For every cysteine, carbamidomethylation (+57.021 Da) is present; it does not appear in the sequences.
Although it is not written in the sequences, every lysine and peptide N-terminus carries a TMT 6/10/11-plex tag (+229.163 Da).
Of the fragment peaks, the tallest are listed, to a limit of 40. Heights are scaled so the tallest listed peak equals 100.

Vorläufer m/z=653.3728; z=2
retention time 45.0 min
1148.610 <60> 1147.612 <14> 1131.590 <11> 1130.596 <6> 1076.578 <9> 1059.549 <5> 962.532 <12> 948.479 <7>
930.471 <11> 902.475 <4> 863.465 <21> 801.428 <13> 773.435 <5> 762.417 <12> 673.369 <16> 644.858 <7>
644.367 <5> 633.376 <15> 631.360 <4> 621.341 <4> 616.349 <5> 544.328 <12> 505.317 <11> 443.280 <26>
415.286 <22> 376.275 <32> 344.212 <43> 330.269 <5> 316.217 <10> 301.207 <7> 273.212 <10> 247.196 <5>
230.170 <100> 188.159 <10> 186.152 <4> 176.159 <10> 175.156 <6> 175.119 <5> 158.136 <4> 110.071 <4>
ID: NVTEQEK
Estimated probability: 99%
Mods: only the fixed ones
Elemental formula: C50[13C]8H98N12[15N]2O19
Theoretical neutral mass: 1304.7342 Da
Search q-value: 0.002
Taxon: Homo sapiens
Cleavage: one end was not made by the enzyme
Residues the ladder does not order: none
Annotation: 230.170 intact tag, 316.217 a1, 344.212 b1, 376.275 y1, 415.286 a2, 443.280 b2, 505.317 y2, 544.328 b3, 616.349 y3-NH3, 633.376 y3, 644.367 p-H2O 2+, 644.858 p-NH3 2+, 673.369 b4, 762.417 y4, 773.435 a5, 801.428 b5, 863.465 y5, 902.475 a6, 930.471 b6, 962.532 y6

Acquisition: Species of origin: Homo sapiens. Experimental condition: strain: SK-N-SH; material: cells; extract: streptavidin enrichment of probe-labelled proteins, tryptic peptides; fraction: fraction 2. The digestion used trypsin. For these measurements the instrument was Orbitrap Fusion and fragmentation was done by HCD.